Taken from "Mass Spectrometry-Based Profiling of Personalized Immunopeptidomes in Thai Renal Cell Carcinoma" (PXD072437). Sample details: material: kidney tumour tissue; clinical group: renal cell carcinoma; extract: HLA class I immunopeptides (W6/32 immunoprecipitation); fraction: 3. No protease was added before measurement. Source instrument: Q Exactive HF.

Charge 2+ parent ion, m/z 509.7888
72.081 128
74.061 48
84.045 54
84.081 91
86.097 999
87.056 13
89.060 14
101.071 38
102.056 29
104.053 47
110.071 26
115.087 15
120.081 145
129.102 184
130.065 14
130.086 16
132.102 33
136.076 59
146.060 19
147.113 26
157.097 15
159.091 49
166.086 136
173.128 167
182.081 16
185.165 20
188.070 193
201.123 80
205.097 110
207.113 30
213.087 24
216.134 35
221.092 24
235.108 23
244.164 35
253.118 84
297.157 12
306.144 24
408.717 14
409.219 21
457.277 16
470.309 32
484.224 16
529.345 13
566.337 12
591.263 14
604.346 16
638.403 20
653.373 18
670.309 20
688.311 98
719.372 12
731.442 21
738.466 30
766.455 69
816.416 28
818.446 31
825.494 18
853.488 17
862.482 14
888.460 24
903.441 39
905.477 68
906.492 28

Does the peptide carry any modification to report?
No modification to report.

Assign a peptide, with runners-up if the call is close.
1. ISLRPAQSF | very strong

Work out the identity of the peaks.
84.045 is Q-NH3 immonium, 86.097 is L/I immonium, 101.071 is Q immonium, 120.081 is F immonium, 166.086 is y1, 173.128 is a2, 201.123 is b2, 235.108 is y2-H2O, 253.118 is y2, 297.157 is int PAQ, 470.309 is b4, 638.403 is b6, 738.466 is a7, 766.455 is b7, 818.446 is y7, 825.494 is a8, 853.488 is b8, 888.460 is y8-NH3, 905.477 is y8, 906.492 is y8 13C

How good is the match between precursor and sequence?
The computed m/z is 509.7876; the error is therefore +2.3 ppm.

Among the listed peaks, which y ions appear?
y1, y2, y7 and y8.